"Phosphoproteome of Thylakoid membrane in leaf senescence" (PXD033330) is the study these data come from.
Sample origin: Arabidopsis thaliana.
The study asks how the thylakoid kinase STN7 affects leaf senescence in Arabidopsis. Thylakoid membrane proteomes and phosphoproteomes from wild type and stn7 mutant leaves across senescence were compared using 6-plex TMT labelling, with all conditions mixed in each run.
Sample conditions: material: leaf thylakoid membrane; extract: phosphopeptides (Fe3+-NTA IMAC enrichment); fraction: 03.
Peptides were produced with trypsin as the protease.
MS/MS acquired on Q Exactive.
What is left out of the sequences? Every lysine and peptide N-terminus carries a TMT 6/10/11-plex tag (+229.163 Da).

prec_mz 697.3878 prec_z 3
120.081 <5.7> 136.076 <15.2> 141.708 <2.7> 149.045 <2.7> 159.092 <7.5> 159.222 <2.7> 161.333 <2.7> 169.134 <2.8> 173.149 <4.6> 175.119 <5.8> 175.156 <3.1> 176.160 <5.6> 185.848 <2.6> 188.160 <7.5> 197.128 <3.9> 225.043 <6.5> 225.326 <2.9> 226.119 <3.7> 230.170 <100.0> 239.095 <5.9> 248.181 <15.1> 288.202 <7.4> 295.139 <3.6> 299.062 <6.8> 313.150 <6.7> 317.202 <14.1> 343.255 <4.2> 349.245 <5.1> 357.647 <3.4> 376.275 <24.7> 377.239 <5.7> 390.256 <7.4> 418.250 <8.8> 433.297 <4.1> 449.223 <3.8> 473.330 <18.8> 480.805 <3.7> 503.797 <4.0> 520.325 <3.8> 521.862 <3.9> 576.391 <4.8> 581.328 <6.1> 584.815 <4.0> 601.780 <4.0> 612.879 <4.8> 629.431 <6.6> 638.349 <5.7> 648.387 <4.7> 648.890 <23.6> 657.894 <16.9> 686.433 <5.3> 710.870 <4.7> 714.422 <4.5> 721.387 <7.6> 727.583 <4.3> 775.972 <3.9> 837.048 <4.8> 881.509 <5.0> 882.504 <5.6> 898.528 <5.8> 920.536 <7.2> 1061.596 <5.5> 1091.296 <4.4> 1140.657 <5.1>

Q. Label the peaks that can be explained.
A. y(1) (376.275) | y(2) (473.330) | y(3) (629.431) | y(6) (898.528) | y(7) (1061.596) | b(1) (317.202) | b(2) (418.250) | y(6)-NH3 (881.509) | a(2) (390.256) | PQS-H2O internal (295.139) | PQS internal (313.150) | Y immonium (136.076) | W immonium (159.092) | whole tag (230.170)

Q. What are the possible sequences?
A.
1. STPQSIWYGPDRPK (prob. 99%)

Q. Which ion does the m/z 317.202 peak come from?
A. m/z 317.202 is due to b(1), that is, the first residue (S), charge 1+.